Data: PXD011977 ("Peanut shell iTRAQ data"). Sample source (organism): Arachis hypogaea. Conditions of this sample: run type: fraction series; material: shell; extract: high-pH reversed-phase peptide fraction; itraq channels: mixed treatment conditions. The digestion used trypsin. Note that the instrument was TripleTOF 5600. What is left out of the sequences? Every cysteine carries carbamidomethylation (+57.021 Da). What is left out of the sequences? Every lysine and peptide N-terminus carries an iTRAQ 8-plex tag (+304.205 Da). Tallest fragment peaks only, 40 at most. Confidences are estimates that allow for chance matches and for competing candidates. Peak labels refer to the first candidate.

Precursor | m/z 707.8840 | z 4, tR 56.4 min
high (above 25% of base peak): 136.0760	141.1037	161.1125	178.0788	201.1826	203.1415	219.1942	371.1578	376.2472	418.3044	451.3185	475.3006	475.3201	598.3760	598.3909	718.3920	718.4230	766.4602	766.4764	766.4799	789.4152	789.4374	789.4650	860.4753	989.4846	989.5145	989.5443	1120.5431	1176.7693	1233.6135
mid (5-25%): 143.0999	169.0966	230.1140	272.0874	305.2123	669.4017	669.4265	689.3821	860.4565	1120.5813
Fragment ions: y1 (451.32); y2 (598.39); y3 (669.43); y4 (766.48); y18(2+) (1120.58); b1 (376.25); b2 (475.32); b5 (718.39); b6 (789.44); b7 (860.48); b8 (989.51); b9 (1120.54); intact tag (305.21)
Proposed peptide: AVGGEAAEMITQVSDSVIPAFK
Confidence in the match: 0.99
Modified residues: only the fixed ones; Formula: C111[13C]14H206N30[15N]2O39S; Precursor mass error: -6.4 ppm; Bonds covered: 12 of 21; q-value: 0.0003; Measured neutral mass: 2827.507 Da